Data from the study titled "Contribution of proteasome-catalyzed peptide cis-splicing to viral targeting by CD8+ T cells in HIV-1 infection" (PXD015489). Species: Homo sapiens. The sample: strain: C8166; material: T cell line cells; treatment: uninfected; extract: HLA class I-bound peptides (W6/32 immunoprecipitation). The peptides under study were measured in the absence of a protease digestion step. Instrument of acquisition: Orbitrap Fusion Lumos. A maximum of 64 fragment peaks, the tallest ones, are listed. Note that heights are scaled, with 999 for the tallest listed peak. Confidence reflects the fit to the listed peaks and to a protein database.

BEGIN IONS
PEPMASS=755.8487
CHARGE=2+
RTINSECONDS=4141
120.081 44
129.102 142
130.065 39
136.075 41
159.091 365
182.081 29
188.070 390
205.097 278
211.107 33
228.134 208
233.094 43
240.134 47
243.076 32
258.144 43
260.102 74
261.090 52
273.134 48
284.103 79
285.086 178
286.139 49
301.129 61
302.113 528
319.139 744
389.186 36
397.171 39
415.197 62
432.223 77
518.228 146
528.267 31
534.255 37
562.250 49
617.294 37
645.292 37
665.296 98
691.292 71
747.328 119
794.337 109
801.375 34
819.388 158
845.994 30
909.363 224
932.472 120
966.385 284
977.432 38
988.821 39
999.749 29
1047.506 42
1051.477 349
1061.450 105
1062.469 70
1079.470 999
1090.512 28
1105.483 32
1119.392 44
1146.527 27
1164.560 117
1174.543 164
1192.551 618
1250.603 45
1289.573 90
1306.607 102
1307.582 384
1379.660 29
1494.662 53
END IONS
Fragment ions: 205.097 y1 +W, 319.139 y2 +N, 432.223 y3 +I, 1250.603 y10, 261.090 b2 +ME, 389.186 b3 +K, 518.228 b4 +E, 665.296 b5 +F, 794.337 b6 +E, 909.363 b7 +D, 966.385 b8 +G, 1079.470 b9 +I, 1192.551 b10 +I, 1306.607 b11 +N, 301.129 y2-H2O, 302.113 y2-NH3, 415.197 y3-NH3, 1105.483 y9-NH3, 617.294 y10-NH3²⁺, 243.076 b2-H2O, 1061.450 b9-H2O, 1174.543 b10-H2O, 1289.573 b11-NH3, 645.292 b11-NH3²⁺, 233.094 a2, 1051.477 a9, 1164.560 a10, 747.328 p-NH3²⁺, 228.134 internal-IN, 240.134 internal-EK-H2O, 258.144 internal-EK, 286.139 internal-DGI, 534.255 internal-EKEF, 120.081 Imm-F, 159.091 Imm-W
Best match: MEKEFEDGIINW (prob. 0.99)
Formula: C68H99N15O22S; Matched intensity: 73%; Backbone bonds with an ion: 10 of 11; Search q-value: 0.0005; Species: Homo sapiens; Measured neutral mass: 1509.683 Da